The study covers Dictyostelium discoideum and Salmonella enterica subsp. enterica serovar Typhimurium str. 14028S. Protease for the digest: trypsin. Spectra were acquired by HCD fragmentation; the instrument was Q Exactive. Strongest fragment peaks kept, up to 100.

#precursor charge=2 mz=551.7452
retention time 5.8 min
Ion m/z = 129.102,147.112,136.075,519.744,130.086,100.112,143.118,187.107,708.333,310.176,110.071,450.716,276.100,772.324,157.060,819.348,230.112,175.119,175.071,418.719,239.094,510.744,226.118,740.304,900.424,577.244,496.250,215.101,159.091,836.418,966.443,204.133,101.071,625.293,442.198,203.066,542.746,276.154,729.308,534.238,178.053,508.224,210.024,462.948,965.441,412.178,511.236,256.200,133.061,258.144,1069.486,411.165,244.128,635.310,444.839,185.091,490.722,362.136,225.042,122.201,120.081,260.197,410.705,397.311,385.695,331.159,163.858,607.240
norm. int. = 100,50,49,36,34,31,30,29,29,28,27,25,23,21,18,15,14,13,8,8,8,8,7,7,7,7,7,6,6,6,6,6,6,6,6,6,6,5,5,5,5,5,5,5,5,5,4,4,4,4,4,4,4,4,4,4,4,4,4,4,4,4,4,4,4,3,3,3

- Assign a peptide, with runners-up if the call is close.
  1. SDKM(+15.99)EWYK - 0.99

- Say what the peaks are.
  129.10	y1-H2O
147.11	y1
136.08	Y immonium
519.74	prec-CH4SO^2+
130.09	y1-NH3
708.33	y5-CH4SO
310.18	y2
450.72	y6^2+
772.32	y5
175.07	a2
418.72	y6-CH4SO^2+
900.42	y6
496.25	y3
159.09	W immonium
625.29	y4
442.20	y6-NH3^2+
203.07	b2
542.75	prec-H2O^2+
508.22	y7^2+
331.16	b3
607.24	b5

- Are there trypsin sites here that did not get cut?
  Missed sites: 1, after K3.